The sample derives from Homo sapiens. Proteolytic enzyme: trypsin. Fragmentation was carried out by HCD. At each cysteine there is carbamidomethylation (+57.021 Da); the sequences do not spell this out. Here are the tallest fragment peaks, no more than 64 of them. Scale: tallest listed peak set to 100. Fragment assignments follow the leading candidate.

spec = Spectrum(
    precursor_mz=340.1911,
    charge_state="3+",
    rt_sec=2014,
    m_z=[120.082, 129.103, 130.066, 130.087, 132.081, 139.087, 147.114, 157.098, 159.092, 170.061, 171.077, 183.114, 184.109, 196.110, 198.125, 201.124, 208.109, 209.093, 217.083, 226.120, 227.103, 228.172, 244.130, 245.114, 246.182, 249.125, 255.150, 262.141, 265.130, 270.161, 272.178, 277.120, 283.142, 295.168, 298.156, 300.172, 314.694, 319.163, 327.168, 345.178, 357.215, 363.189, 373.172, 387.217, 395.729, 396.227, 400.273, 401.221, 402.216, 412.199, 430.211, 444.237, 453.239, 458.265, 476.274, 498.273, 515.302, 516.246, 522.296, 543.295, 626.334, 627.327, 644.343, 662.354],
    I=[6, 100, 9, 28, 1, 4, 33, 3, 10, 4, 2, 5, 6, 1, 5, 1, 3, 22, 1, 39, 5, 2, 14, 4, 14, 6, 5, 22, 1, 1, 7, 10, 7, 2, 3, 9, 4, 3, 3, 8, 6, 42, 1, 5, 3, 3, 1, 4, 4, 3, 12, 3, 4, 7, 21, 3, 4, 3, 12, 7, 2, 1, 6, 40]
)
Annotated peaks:
129.10 → y1-H2O+
130.09 → y1-NH3+
147.11 → y1+
159.09 → imm W
201.12 → a2+
217.08 → TD internal
244.13 → y2-H2O+
245.11 → y2-NH3+
262.14 → y2+
272.18 → WL-CO internal
300.17 → WL internal
345.18 → y3-H2O+
357.22 → b3+
363.19 → y3+
387.22 → y6-NH3++
395.73 → y6++
401.22 → WLT internal
430.21 → DKW internal
444.24 → y7-H2O++
453.24 → y7++
458.27 → y4-H2O+
476.27 → y4+
515.30 → a4+
516.25 → WLTD internal
543.30 → b4+
644.34 → y5-H2O+
662.35 → y5+
Top candidate: LDKWLTDK
Confidence: firm, 99%
Theoretical neutral mass: 1017.5495 Da
Precursor mass error: +1.9 ppm
Backbone bonds with an ion: 7 of 7
Protein match: CCR4-NOT transcription complex subunit 1 (CNOT1, A5YKK6)
Position in protein: 597-604
Measured neutral mass: 1017.551 Da
Residues the ladder does not order: none